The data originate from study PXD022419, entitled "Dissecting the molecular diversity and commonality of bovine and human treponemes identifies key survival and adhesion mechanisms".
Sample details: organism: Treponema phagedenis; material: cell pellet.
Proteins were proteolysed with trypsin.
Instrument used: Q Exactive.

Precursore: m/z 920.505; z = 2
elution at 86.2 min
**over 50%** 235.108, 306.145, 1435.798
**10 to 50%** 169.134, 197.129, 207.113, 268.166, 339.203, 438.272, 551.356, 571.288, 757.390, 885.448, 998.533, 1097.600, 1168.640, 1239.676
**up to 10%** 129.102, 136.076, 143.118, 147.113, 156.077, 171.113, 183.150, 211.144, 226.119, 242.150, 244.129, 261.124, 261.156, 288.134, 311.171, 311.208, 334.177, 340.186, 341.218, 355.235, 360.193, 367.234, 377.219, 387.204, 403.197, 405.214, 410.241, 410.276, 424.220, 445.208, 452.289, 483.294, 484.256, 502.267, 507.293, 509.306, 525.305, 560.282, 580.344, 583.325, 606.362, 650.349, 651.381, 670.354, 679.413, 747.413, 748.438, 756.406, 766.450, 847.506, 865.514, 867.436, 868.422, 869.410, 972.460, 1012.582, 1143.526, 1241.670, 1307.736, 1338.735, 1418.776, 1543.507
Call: SFAVPVAAVIQSVFYNK (0.99)
Formula: C88H134N20O23
Explained intensity: 85%
Bonds covered: 15 of 16
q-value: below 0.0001
Neutral mass: 1838.995 Da
Order taken from the database: S1-F2
Assigned peaks: 129.102 (y_1-H2O), 136.076 (Imm-Y), 143.118 (int. AV-CO), 147.113 (y_1), 169.134 (int. VP-CO), 171.113 (int. AV), 197.129 (int. VP), 207.113 (a_2), 235.108 (b_2), 242.150 (int. IQ), 244.129 (y_2-NH3), 261.156 (y_2), 268.166 (int. AVP), 288.134 (b_3-H2O), 306.145 (b_3), 334.177 (int. SVF), 339.203 (int. PVAA), 341.218 (int. VIQ), 355.235 (int. AAVI), 367.234 (int. AVPV), 377.219 (a_4), 387.204 (b_4-H2O), 405.214 (b_4), 424.220 (y_3), 438.272 (int. PVAAV), 484.256 (b_5-H2O), 502.267 (b_5), 551.356 (int. PVAAVI), 571.288 (y_4), 583.325 (b_6-H2O), 670.354 (y_5), 757.390 (y_6), 867.436 (y_7-H2O), 868.422 (y_7-NH3), 885.448 (y_7), 998.533 (y_8), 1097.600 (y_9), 1168.640 (y_10), 1239.676 (y_11), 1338.735 (y_12), 1418.776 (y_13-NH3), 1435.798 (y_13)